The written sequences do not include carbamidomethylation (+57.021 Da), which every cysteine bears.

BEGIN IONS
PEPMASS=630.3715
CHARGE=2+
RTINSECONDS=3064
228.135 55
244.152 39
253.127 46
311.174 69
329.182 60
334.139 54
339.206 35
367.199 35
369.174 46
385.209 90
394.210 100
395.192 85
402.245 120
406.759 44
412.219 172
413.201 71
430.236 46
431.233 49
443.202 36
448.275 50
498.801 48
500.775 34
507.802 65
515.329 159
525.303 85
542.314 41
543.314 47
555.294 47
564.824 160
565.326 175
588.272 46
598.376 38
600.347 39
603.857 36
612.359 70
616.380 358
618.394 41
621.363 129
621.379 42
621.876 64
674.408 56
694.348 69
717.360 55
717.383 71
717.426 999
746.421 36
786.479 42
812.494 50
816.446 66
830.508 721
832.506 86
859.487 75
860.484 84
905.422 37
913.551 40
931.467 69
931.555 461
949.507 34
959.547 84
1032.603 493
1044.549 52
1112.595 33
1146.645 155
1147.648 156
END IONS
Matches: {"LNTTLTTLNLR": "low", "INTTLTTLNLR": "low"}
The I/L forms fit the peaks equally well.
Annotation under the best match:
402.245  y3
515.329  y4
616.380  y5
717.426  y6
830.508  y7
931.555  y8
1032.603  y9
1146.645  y10
228.135  b2
329.182  b3
543.314  b5
812.494  y7-H2O
913.551  y8-H2O
507.802  y9-H2O 2+
564.824  y10-H2O 2+
311.174  b3-H2O
412.219  b4-H2O
413.201  b4-NH3
525.303  b5-H2O
621.363  parent-H2O 2+
565.326  y10-H2O 2+ 13C
1147.648  y10 13C

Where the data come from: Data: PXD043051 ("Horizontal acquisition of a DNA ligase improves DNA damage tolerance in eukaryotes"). Species: Adineta vaga. Digestion: trypsin. The mass spectrometer was timsTOF Pro.